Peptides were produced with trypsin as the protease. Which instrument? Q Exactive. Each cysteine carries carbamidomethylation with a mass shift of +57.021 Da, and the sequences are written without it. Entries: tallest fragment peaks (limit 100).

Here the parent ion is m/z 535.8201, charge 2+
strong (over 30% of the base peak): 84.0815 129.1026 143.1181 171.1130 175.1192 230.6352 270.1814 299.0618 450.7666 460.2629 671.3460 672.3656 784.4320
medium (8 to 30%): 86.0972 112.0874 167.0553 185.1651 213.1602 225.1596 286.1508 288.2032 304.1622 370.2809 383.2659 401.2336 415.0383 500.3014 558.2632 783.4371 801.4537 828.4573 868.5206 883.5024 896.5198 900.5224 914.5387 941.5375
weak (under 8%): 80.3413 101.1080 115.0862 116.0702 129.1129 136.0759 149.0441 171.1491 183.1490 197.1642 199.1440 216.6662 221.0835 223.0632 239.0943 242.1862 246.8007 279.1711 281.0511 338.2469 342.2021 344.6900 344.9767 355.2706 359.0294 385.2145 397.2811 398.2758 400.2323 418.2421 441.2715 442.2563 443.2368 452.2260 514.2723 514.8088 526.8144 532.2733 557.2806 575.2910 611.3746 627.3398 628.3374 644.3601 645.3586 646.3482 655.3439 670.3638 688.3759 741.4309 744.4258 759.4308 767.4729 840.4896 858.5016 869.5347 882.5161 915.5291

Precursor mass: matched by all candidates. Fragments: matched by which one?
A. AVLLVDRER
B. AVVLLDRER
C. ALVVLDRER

Result: B, AVVLLDRER. Matching b and y ions: 12 for A, 17 for B and 11 for C.

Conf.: high, 99%
Identified fragments:
* 171.1130 = b_2
* 143.1181 = a_2
* 175.1192 = y_1
* 270.1814 = b_3
* 450.7666 = y_7^2
* 460.2629 = y_3
* 671.3460 = y_5-17
* 784.4320 = y_6-17
* 883.5024 = y_7-17
* 558.2632 = y_4-17
* 383.2659 = b_4
* 896.5198 = b_8
* 213.1602 = internal-VL
* 801.4537 = y_6
* 86.0972 = Imm-L/I
* 112.0874 = Imm-R-17
* 401.2336 = y_6^2
* 304.1622 = y_2
* 500.3014 = y_8^2
* 185.1651 = internal-VL-28
* 286.1508 = y_2-18
* 900.5224 = y_7
* 868.5206 = a_8
* 688.3759 = y_5
* 526.8144 = precursor-18^2
* 443.2368 = y_3-17
* 767.4729 = b_7
* 670.3638 = y_5-18
* 442.2563 = y_3-18
* 882.5161 = y_7-18
* 575.2910 = y_4
* 171.1491 = internal-VV-28
* 611.3746 = b_6
* 355.2706 = a_4
* 344.6900 = y_5^2
* 557.2806 = y_4-18
* 441.2715 = internal-VLLD
* 242.1862 = a_3
* 199.1440 = internal-VV
* 342.2021 = internal-LLD
* 129.1129 = Imm-R
Likely also present: KLGVPSAEIR [z=2] - y_2 288.2032, b_4 398.2758, y_6 672.3656, y_8 828.4573, y_9 941.5375